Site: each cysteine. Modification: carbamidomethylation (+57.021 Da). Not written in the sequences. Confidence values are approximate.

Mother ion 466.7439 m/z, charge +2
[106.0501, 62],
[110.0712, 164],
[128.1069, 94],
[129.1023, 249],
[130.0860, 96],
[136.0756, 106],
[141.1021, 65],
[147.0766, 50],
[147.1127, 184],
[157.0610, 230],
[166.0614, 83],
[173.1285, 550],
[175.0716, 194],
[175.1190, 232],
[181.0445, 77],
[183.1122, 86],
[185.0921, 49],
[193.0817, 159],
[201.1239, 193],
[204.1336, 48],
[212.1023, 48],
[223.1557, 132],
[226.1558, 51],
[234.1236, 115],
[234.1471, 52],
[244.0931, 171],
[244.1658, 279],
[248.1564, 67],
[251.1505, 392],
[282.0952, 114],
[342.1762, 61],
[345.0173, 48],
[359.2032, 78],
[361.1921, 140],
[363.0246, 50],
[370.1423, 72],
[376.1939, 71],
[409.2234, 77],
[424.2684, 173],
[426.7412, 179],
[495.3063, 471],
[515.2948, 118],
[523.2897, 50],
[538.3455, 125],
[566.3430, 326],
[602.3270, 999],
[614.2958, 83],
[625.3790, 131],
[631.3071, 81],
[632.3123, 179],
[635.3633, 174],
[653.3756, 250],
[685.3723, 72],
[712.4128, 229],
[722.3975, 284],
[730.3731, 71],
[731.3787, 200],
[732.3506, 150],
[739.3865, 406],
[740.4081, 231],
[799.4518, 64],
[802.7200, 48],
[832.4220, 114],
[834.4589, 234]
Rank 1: [+26.0157]-RAAVAASSSS - 75%
Annotated peaks:
y1	106.0501
y2	193.0817
b4	424.2684
b5	495.3063
b5^2	248.1564
b6	566.3430
b7	653.3756
b8	740.4081
y2-18	175.0716
y9-18	732.3506
b7-18	635.3633
b8-18	722.3975
a6	538.3455
a7	625.3790
a8	712.4128

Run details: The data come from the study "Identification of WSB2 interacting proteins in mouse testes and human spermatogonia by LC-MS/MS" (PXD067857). The study's record names Homo sapiens and Mus musculus. The digest was prepared with trypsin. The instrument used was Orbitrap Fusion Lumos. Processing: isotope clusters collapsed and converted to charge 1; other peaks left as measured.